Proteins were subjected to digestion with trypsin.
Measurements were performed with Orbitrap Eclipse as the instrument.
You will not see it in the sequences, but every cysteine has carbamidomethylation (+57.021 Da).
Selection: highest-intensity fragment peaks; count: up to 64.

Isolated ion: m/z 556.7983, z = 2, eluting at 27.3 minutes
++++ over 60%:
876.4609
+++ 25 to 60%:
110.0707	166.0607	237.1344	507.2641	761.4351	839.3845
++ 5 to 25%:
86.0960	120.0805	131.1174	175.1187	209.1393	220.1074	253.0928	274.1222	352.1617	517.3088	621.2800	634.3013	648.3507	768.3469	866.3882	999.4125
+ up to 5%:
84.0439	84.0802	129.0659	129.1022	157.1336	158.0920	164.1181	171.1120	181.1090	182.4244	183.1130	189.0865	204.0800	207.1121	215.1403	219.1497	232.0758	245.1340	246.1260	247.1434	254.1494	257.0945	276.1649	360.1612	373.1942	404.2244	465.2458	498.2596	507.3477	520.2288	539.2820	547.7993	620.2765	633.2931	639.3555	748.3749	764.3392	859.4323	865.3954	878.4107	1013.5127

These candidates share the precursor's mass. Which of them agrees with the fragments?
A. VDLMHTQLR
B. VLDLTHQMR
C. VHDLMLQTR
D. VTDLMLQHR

C. Counting the matched b and y ions gives 4 for A, 4 for B, 12 for C and 3 for D.

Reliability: very strong, 99%
Labelled peaks: y7 = 876.4609 | y8^2 = 507.2641 | y6 = 761.4351 | imm(H) = 110.0707 | b2 = 237.1344 | y5 = 648.3507 | imm(L/I) = 86.0960 | b3 = 352.1617 | HD internal = 253.0928 | y1 = 175.1187 | a2 = 209.1393 | y4 = 517.3088 | y8 = 1013.5127 | b4 = 465.2458 | y3 = 404.2244 | y1-NH3 = 158.0920 | DLM internal = 360.1612 | y2 = 276.1649 | y7-NH3 = 859.4323 | LM internal = 245.1340 | y8-H2O^2 = 498.2596 | imm(Q-NH3) = 84.0439